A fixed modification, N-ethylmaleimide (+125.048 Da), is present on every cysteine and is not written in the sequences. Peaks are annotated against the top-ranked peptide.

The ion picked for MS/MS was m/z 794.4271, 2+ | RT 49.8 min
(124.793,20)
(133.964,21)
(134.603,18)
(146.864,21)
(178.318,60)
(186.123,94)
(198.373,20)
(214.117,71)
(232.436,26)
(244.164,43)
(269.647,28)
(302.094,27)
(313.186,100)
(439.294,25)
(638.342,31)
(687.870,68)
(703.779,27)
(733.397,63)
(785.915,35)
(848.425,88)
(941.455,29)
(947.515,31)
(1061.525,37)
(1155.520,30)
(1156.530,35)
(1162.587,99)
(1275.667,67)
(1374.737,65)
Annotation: 313.186 b3; 1162.587 y10; 186.123 a2; 848.425 y7; 214.117 b2; 687.870 y12++; 1275.667 y11; 1374.737 y12; 733.397 y6; 244.164 y2; 1061.525 y9; 785.915 precursor-NH3++; 638.342 y11++
Leading candidate: NVVITNVDGREFPK (confidence 99%)
Mods: none; Calculated monoisotopic mass: 1586.8417 Da; Intensity explained: 67%; Backbone bonds with an ion: 7 of 13; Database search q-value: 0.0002; Measured neutral mass: 1586.840 Da

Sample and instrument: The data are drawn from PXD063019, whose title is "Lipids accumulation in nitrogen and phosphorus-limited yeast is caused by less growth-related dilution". Species in the dataset: Yarrowia lipolytica and Rhodotorula toruloides. Digestion enzyme: trypsin. Fragmentation by HCD.